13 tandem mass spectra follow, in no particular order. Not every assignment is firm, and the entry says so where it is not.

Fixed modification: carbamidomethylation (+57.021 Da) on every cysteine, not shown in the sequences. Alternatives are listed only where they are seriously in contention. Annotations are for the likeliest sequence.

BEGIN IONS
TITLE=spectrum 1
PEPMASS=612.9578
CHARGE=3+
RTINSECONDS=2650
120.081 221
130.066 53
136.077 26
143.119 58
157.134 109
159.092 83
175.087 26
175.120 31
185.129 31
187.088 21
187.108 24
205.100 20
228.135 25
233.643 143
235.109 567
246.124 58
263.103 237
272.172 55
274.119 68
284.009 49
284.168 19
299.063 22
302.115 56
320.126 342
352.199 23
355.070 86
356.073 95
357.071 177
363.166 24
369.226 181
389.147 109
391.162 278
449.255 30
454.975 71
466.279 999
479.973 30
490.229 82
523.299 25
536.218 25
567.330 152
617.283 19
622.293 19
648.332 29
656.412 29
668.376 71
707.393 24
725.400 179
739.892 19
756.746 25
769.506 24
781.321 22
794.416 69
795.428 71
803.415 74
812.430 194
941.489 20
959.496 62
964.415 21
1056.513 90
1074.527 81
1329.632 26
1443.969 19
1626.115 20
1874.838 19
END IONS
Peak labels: 175.120 y1 +R; 272.172 y2 +P; 369.226 y3 +P; 466.279 y4 +P; 233.643 y4^2; 567.330 y5 +T; 284.168 y5^2; 668.376 y6 +T; 725.400 y7 +G; 812.430 y8 +S; 959.496 y9 +F; 1074.527 y10 +D; 263.103 b2 +DF; 320.126 b3 +G; 391.162 b4 +A; 490.229 b5 +V; 352.199 y3-17; 449.255 y4-17; 707.393 y7-18; 794.416 y8-18; 941.489 y9-18; 1056.513 y10-18; 622.293 y11-17^2; 1329.632 y12-18; 302.115 b3-18; 235.109 a2; 363.166 a4; 187.108 internal-VS; 205.100 internal-FG; 228.135 internal-GAV; 246.124 internal-SW-28; 274.119 internal-SW; 389.147 internal-SWD; 536.218 internal-SWDF; 120.081 imm(F); 159.092 imm(W)
Candidate peptides:
1. DFGAVSWDFSGTTPPPR 99%
Precursor mass error: +2.0 ppm | Protein match: Aspartate beta-hydroxylase domain-containing protein 1 (ASPHD1, Q5U4P2) | Residues: 223-239 | Protein's organism: Homo sapiens | Observed mass: 1835.852 Da

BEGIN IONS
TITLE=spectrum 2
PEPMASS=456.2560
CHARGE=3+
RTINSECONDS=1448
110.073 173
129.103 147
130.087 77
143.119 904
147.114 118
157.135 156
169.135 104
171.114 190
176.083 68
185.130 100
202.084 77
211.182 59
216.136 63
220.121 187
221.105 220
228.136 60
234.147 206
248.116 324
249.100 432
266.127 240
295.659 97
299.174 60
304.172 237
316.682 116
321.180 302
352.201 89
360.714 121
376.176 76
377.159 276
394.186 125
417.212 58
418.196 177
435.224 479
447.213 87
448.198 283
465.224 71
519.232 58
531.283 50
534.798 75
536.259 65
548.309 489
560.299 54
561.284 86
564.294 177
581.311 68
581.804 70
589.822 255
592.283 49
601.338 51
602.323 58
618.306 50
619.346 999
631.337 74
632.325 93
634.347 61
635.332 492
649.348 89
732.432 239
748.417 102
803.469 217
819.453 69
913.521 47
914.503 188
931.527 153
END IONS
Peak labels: 147.114 y1 +K; 234.147 y2 +S; 321.180 y3 +S; 435.224 y4 +N; 548.309 y5 +L; 619.346 y6 +A; 732.432 y7 +L; 803.469 y8 +A; 931.527 y9 +Q; 534.798 y10^2 +H; 171.114 b2 +AV; 299.174 b3 +Q; 564.294 b5 +HQ; 635.332 b6 +A; 748.417 b7 +L; 819.453 b8 +A; 129.103 y1-18; 130.087 y1-17; 216.136 y2-18; 417.212 y4-18; 418.196 y4-17; 531.283 y5-17; 601.338 y6-18; 602.323 y6-17; 913.521 y9-18; 914.503 y9-17; 589.822 y11-18^2; 618.306 b6-17; 143.119 a2; 157.135 internal-AL-28; 185.130 internal-AL; 202.084 internal-NS; 228.136 internal-VQ; 266.127 internal-QH; 394.186 internal-QHQ; 465.224 internal-QHQA; 110.073 imm(H)
Candidate peptides:
1. AVQHQALALNSSK 99%
Precursor mass error: +7.1 ppm | Protein match: RAD52 motif-containing protein 1 (RDM1, Q8NG50) | Residues: 101-113 | Protein's organism: Homo sapiens | Observed mass: 1365.746 Da

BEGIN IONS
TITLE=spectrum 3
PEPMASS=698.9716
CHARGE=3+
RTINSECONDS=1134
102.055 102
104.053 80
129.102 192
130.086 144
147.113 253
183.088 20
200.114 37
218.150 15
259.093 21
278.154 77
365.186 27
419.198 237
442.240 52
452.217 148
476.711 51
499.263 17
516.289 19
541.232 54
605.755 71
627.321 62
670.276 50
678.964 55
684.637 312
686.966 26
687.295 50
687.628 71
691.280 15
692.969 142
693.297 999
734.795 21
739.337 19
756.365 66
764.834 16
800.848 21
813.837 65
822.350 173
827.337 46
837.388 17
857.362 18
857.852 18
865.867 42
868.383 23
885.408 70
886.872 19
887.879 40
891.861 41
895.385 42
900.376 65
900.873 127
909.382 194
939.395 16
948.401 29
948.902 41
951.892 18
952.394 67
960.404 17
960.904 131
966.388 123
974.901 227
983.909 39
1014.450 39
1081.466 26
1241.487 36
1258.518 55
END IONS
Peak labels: 147.113 y1 +K; 278.154 y2 +M; 365.186 y3 +S; 452.217 y4 +S; 837.388 y7 +NRD; 419.198 y7^2; 476.711 y8^2 +D; 1081.466 y9 +E; 541.232 y9^2; 605.755 y10^2 +E; 670.276 y11^2 +E; 734.795 y12^2 +E; 827.337 y14^2 +GQ; 891.861 y15^2 +E; 948.401 y16^2 +L; 200.114 b1 +(+43.01)-R; 442.240 b3 +LE; 499.263 b4 +G; 627.321 b5 +Q; 756.365 b6 +E; 885.408 b7 +E; 1014.450 b8 +E; 1258.518 b10 +ED; 764.834 b12^2 +NR; 822.350 b13^2 +D; 865.867 b14^2 +S; 909.382 b15^2 +S; 974.901 b16^2 +M; 129.102 y1-18; 130.086 y1-17; 939.395 y16-18^2; 739.337 b6-17; 868.383 b7-17; 1241.487 b10-17; 813.837 b13-17^2; 900.376 b15-18^2; 900.873 b15-17^2; 966.388 b16-17^2; 692.969 precursor-18^3; 693.297 precursor-17^3; 259.093 internal-EE; 102.055 imm(E); 104.053 imm(M); 948.902 y16^2 13C
Candidate peptides:
1. (+43.01)-RLEGQEEEEDNRDSSMK 99%
Precursor mass error: +0.5 ppm | Protein match: Chromogranin-A (CHGA, P10645) | Residues: 357-373 | Protein's organism: Homo sapiens | Observed mass: 2093.893 Da

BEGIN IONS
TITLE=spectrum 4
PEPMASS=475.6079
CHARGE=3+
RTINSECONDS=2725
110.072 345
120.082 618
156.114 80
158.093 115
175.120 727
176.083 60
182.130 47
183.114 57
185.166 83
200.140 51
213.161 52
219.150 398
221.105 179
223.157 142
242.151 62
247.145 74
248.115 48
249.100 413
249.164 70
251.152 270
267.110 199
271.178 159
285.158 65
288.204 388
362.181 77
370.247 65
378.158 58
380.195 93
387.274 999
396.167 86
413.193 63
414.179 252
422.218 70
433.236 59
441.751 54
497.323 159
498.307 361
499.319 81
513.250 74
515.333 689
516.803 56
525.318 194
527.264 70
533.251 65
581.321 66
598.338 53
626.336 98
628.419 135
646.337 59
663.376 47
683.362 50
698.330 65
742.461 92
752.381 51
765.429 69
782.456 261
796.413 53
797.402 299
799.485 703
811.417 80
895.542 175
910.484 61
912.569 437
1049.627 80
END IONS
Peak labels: 175.120 y1 +R; 288.204 y2 +L; 387.274 y3 +V; 515.333 y4 +Q; 628.419 y5 +L; 742.461 y6 +N; 799.485 y7 +G; 912.569 y8 +L; 1049.627 y9 +H; 525.318 y9^2; 663.376 y11^2 +FQ(+0.98); 247.145 b2 +VF; 513.250 b4 +Q(+0.98)H; 626.336 b5 +L; 683.362 b6 +G; 797.402 b7 +N; 910.484 b8 +L; 158.093 y1-17; 271.178 y2-17; 370.247 y3-17; 497.323 y4-18; 498.307 y4-17; 782.456 y7-17; 895.542 y8-17; 516.803 y9-17^2; 581.321 y10-17^2; 219.150 a2; 598.338 a5; 185.166 internal-VL-28; 213.161 internal-VL; 223.157 internal-HL-28; 242.151 internal-LQ; 251.152 internal-HL; 267.110 internal-Q(+0.98)H; 285.158 internal-LGN; 380.195 internal-Q(+0.98)HL; 414.179 internal-FQ(+0.98)H; 422.218 internal-HLGN; 527.264 internal-FQ(+0.98)HL; 110.072 imm(H); 120.082 imm(F)
Candidate peptides:
1. VFQ(+0.98)HLGNLQVLR 99%
Precursor mass error: +5.8 ppm | Protein match: Leucine-rich repeat-containing protein 15 (LRRC15, Q8TF66) | Residues: 192-203 | Protein's organism: Homo sapiens | Observed mass: 1423.802 Da

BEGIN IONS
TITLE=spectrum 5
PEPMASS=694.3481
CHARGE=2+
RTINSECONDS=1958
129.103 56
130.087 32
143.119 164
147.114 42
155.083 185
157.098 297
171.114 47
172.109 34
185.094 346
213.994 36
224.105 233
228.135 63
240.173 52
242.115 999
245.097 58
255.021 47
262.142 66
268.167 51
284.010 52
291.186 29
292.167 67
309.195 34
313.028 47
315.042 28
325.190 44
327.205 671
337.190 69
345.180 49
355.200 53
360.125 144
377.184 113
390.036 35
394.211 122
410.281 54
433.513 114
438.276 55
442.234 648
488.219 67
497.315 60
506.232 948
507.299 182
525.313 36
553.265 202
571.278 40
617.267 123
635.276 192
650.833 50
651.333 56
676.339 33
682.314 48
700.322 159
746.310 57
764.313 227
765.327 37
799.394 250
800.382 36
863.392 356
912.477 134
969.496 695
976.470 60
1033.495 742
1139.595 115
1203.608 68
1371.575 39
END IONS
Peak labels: 147.114 y1 +K; 262.142 y2 +D; 506.232 y4 +PM(+15.99); 635.276 y5 +E; 764.313 y6 +E; 863.392 y7 +V; 976.470 y8 +L; 1033.495 y9 +G; 1203.608 y11 +GI; 650.833 y12^2 +P; 185.094 b2 +SP; 242.115 b3 +G; 355.200 b4 +I; 525.313 b6 +GL; 129.103 y1-18; 130.087 y1-17; 345.180 y3-64; 442.234 y4-64; 488.219 y4-18; 571.278 y5-64; 617.267 y5-18; 700.322 y6-64; 746.310 y6-18; 799.394 y7-64; 912.477 y8-64; 969.496 y9-64; 224.105 b3-18; 337.190 b4-18; 394.211 b5-18; 507.299 b6-18; 157.098 a2; 327.205 a4; 497.315 a6; 143.119 internal-GI-28; 155.083 internal-PG; 171.114 internal-GI; 228.135 internal-GIG; 245.097 internal-PM(+15.99); 268.167 internal-PGI; 325.190 internal-PGIG; 360.125 internal-PM(+15.99)D; 438.276 internal-PGIGL; 651.333 y12^2 13C
Candidate peptides:
1. SPGIGLVEEPM(+15.99)DK 99%
Precursor mass error: +8.3 ppm | Protein match: RAD52 motif-containing protein 1 (RDM1, Q8NG50) | Residues: 174-186 | Protein's organism: Homo sapiens | Observed mass: 1386.682 Da

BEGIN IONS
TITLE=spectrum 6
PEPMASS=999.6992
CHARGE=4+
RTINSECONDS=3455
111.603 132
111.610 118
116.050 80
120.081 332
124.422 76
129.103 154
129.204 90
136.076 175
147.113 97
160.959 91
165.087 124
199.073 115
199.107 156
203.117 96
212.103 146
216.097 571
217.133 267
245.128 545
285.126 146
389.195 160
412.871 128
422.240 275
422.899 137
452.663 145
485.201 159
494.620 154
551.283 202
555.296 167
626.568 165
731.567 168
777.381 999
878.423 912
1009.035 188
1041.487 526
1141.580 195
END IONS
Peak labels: 147.113 y1 +K; 422.240 y3 +FQ; 551.283 y4 +E; 777.381 y6 +PE; 389.195 y6^2; 878.423 y7 +T; 1041.487 y8 +Y; 216.097 b2 +SQ; 129.103 y1-18; 199.073 b2-17; 199.107 internal-TP; 212.103 internal-NP; 217.133 internal-PF-28; 245.128 internal-PF; 485.201 internal-PNTGD; 120.081 imm(F); 136.076 imm(Y)
Candidate peptides:
1. SQTAEYMQSHVEDFLPFLTNPNTGDMYTPEEFQK with an M+1 precursor 60%
Observed mass: 3994.768 Da (M+1 peak)

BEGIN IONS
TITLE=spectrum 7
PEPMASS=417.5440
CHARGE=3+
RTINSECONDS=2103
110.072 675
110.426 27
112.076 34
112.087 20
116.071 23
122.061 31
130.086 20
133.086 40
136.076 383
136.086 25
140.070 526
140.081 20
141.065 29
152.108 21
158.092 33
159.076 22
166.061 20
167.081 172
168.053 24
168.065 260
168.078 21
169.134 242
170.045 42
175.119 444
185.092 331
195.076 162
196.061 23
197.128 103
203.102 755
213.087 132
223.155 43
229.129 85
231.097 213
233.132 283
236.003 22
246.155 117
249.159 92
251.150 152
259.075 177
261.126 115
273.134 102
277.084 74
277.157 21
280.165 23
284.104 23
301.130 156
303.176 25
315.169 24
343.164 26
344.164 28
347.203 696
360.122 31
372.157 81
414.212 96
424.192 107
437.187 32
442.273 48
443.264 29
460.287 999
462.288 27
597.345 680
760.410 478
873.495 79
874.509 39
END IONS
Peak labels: 175.119 y1 +R; 246.155 y2 +A; 347.203 y3 +T; 460.287 y4 +L; 597.345 y5 +H; 760.410 y6 +Y; 873.495 y7 +L; 231.097 b2 +TE; 158.092 y1-17; 229.129 y2-17; 442.273 y4-18; 443.264 y4-17; 213.087 b2-18; 360.122 b3-18; 203.102 a2; 223.155 internal-HL-28; 233.132 internal-M(+15.99)L-28; 251.150 internal-HL; 259.075 internal-EM(+15.99)-18; 261.126 internal-M(+15.99)L; 273.134 internal-YH-28; 277.084 internal-EM(+15.99); 301.130 internal-YH; 414.212 internal-LYH; 424.192 internal-M(+15.99)LY; 110.072 imm(H); 112.087 imm(R-17); 136.076 imm(Y)
Candidate peptides:
1. TEM(+15.99)LYHLTAR 99%
Precursor mass error: -1.9 ppm | Protein match: DNA repair protein XRCC2 (XRCC2, O43543) | Residues: 55-64 | Protein's organism: Homo sapiens | Observed mass: 1249.610 Da

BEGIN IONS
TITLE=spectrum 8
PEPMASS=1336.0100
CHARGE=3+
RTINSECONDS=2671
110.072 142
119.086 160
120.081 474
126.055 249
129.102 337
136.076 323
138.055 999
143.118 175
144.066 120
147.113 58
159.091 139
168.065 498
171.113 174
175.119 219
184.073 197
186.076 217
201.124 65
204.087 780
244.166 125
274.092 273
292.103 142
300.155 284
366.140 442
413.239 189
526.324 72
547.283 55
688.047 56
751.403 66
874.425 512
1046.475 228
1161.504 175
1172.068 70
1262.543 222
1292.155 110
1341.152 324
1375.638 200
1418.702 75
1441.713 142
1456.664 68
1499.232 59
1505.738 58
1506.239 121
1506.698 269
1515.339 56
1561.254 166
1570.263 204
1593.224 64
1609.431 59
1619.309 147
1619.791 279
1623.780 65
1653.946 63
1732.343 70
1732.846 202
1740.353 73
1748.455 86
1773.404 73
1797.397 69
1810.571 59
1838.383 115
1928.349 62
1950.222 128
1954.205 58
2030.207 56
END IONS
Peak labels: 175.119 y1 +R; 547.283 y5; 874.425 y8 +PTE; 1046.475 y10 +GD; 1161.504 y11 +D; 1262.543 y12 +T; 1375.638 y13 +L; 1732.846 y16 +LIM; 1341.152 y25^2; 1505.738 y28^2 +ESL; 1619.309 y30^2 +VQ; 1740.353 y32^2 +NQ; 171.113 b2 +GI; 300.155 b3 +E; 413.239 b4 +I; 526.324 b5 +L; 1561.254 y29-17^2; 751.403 b7-17; 143.118 a2; 110.072 imm(H); 1506.239 y28^2 13C
Candidate peptides:
1. GIEILNQVQESLPELSNHASILIMLTDGDPTEGVTDR with an M+1 precursor 50%
2. GIEILNQVQESLPELSN(+0.98)HASILIMLTDGDPTEGVTDR 20%
3. GIEILNQVQ(+0.98)ESLPELSNHASILIMLTDGDPTEGVTDR 15%
Protein match: Inter-alpha-trypsin inhibitor heavy chain H1 (ITIH1, P19827) | Residues: 377-413 | Protein's organism: Homo sapiens | Observed mass: 4005.008 Da (M+1 peak)

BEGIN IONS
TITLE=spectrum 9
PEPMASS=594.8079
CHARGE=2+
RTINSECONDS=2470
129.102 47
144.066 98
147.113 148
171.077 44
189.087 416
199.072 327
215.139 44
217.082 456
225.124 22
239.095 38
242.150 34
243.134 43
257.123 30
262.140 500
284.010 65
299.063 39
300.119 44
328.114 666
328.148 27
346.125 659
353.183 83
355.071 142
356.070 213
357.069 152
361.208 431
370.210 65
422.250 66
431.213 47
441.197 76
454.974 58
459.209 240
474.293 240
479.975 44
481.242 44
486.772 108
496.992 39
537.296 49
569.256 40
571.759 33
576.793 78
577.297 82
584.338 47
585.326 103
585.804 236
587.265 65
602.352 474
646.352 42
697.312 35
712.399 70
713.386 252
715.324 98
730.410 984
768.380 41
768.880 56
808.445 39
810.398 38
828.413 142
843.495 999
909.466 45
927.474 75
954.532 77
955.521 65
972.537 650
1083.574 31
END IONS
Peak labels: 147.113 y1 +K; 262.140 y2 +D; 361.208 y3 +V; 474.293 y4 +I; 602.352 y5 +Q; 730.410 y6 +Q; 843.495 y7 +L; 422.250 y7^2; 972.537 y8 +Q(+0.98); 486.772 y8^2; 537.296 y9^2 +T; 217.082 b2 +DT; 346.125 b3 +Q(+0.98); 459.209 b4 +L; 587.265 b5 +Q; 715.324 b6 +Q; 828.413 b7 +I; 927.474 b8 +V; 129.102 y1-18; 584.338 y5-18; 585.326 y5-17; 712.399 y6-18; 713.386 y6-17; 954.532 y8-18; 199.072 b2-18; 328.114 b3-18; 441.197 b4-18; 569.256 b5-18; 697.312 b6-18; 810.398 b7-18; 909.466 b8-18; 189.087 a2; 431.213 a4; 585.804 precursor-18^2; 215.139 internal-Q(+0.98)L-28; 242.150 internal-LQ; 243.134 internal-Q(+0.98)L; 257.123 internal-QQ; 370.210 internal-LQQ
Candidate peptides:
1. DTQ(+0.98)LQQIVDK 99%
Precursor mass error: -1.8 ppm | Protein match: Calcineurin subunit B type 1 (PPP3R1, P63098) | Residues: 126-135 | Protein's organism: Homo sapiens | Observed mass: 1187.601 Da

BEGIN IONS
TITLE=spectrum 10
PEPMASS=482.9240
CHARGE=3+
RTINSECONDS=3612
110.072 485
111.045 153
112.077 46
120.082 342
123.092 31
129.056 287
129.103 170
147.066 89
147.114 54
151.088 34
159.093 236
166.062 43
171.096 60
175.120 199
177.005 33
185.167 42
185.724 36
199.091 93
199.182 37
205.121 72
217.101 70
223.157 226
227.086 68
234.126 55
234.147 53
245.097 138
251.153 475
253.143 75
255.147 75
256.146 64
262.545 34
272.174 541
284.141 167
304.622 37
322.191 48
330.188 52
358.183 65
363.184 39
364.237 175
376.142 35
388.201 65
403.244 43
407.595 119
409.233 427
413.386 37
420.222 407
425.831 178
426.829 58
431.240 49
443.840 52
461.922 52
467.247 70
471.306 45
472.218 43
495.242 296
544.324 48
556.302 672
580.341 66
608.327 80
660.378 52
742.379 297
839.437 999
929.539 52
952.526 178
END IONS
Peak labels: 175.120 y1 +R; 272.174 y2 +P; 409.233 y3 +H; 205.121 y3^2; 556.302 y4 +F; 742.379 y5 +W; 839.437 y6 +P; 420.222 y6^2; 952.526 y7 +L; 245.097 b2 +(+42.01)-MA; 358.183 b3 +L; 495.242 b4 +H; 608.327 b5 +L; 255.147 y2-17; 363.184 y5-17^2; 227.086 b2-18; 217.101 a2; 330.188 a3; 467.247 a4; 223.157 internal-LH-28; 251.153 internal-LH; 256.146 internal-PW-28; 284.141 internal-PW; 322.191 internal-ALH; 364.237 internal-LHL; 110.072 imm(H); 120.082 imm(F); 159.093 imm(W)
Candidate peptides:
1. (+42.01)-MALHLPWFHPR 99%
Precursor mass error: +7.7 ppm | Protein match: CUB domain-containing protein 1 (CDCP1, Q9H5V8) | Residues: 194-204 | Protein's organism: Homo sapiens | Observed mass: 1445.750 Da

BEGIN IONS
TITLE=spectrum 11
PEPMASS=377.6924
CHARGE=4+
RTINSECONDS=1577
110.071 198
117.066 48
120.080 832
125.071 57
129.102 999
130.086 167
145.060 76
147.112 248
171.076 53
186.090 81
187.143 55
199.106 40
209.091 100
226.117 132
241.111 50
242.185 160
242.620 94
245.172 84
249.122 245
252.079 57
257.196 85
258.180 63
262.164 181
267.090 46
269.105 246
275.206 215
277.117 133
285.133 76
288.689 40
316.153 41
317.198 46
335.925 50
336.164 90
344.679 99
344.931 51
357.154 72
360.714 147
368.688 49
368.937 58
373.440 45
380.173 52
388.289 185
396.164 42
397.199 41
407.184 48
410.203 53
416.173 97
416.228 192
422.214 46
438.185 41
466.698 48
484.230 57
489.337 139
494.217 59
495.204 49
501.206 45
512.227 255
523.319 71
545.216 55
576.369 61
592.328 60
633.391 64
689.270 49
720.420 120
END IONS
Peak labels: 147.112 y1 +K; 275.206 y2 +K; 388.289 y3 +L; 489.337 y4 +T; 245.172 y4^2; 576.369 y5 +S; 288.689 y5^2; 633.391 y6 +G; 317.198 y6^2; 720.420 y7 +S; 360.714 y7^2; 422.214 y11^3; 512.227 b4; 438.185 b7^2 +FES; 466.698 b8^2 +G; 129.102 y1-18; 130.086 y1-17; 257.196 y2-18; 258.180 y2-17; 416.228 y8-18^2; 226.117 b2-18; 357.154 b3-18; 494.217 b4-18; 495.204 b4-17; 501.206 b9-18^2; 484.230 a4; 373.440 precursor-17^4; 117.066 internal-SG-28; 145.060 internal-SG; 241.111 internal-MH-28; 242.185 internal-LK; 249.122 internal-FE-28; 269.105 internal-MH; 277.117 internal-FE; 285.133 internal-HF; 397.199 internal-KMH; 416.173 internal-MHF; 545.216 internal-MHFE; 110.071 imm(H); 120.080 imm(F)
Candidate peptides:
1. DKMHFESGSTLKK 99%
Precursor mass error: -6.3 ppm | Protein match: Ubiquitin carboxyl-terminal hydrolase isozyme L3 (UCHL3, P15374) | Residues: 109-121 | Protein's organism: Homo sapiens | Observed mass: 1506.740 Da

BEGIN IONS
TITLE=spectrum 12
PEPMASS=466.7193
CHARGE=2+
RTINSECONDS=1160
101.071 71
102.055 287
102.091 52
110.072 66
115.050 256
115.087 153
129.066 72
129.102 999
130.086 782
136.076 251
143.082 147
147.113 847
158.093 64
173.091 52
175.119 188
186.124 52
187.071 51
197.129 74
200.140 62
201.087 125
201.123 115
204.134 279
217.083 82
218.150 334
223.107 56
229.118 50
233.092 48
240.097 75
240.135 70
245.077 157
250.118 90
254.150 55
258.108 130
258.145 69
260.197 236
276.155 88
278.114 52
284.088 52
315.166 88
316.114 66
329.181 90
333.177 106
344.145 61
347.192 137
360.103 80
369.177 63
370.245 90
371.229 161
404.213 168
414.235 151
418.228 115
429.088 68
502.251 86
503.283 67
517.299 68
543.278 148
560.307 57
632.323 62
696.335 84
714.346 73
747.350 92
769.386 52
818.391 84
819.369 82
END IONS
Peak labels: 147.113 y1 +K; 204.134 y2 +G; 333.177 y3 +E; 404.213 y4 +A; 503.283 y5 +V; 632.323 y6 +E; 747.350 y7 +D; 818.391 y8 +A; 115.050 b1 +(+43.01)-A; 129.102 y1-18; 130.086 y1-17; 186.124 y2-18; 315.166 y3-18; 158.093 a2; 240.097 internal-AEG-18; 258.108 internal-AEG; 316.114 internal-ADE; 344.145 internal-DEV; 102.055 imm(E)
Candidate peptides:
1. (+43.01)-AADEVAEGK 99%
Precursor mass error: -0.7 ppm | Protein match: Fumarate hydratase, mitochondrial (FH, P07954) | Residues: 123-131 | Protein's organism: Homo sapiens | Observed mass: 931.424 Da

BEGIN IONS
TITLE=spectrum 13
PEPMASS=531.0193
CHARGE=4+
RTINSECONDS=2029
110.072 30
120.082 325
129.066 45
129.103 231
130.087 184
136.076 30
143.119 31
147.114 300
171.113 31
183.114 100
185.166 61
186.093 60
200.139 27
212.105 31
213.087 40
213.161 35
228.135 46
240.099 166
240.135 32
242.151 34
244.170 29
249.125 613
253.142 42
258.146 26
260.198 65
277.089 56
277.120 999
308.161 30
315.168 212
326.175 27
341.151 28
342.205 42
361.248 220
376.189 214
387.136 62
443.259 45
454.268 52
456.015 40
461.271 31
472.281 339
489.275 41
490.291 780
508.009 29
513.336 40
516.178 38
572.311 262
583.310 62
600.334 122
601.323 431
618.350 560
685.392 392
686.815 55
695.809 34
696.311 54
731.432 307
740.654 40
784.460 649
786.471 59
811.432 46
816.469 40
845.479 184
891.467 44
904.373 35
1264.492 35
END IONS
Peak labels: 147.114 y1 +K; 260.198 y2 +L; 361.248 y3 +T; 490.291 y4 +E; 618.350 y5 +Q; 731.432 y6 +L; 845.479 y7 +N; 695.809 b11^2; 129.103 y1-18; 130.087 y1-17; 472.281 y4-18; 600.334 y5-18; 601.323 y5-17; 240.099 b2-18; 387.136 b3-18; 516.178 b4-18; 904.373 b7-17; 686.815 b11-18^2; 200.139 internal-NL-28; 228.135 internal-NL; 242.151 internal-LQ; 277.089 internal-M(+15.99)E; 110.072 imm(H); 696.311 b11^2 13C
Candidate peptides:
1. EQM(+15.99)ELHHQNLNLQETLK 90%
Precursor mass error: +7.6 ppm | Protein match: Oxidized low-density lipoprotein receptor 1 (OLR1, P78380) | Residues: 119-135 | Protein's organism: Homo sapiens | Observed mass: 2120.048 Da

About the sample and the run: Sample species: Homo sapiens. Protease used: trypsin. Precursor fragmentation: HCD.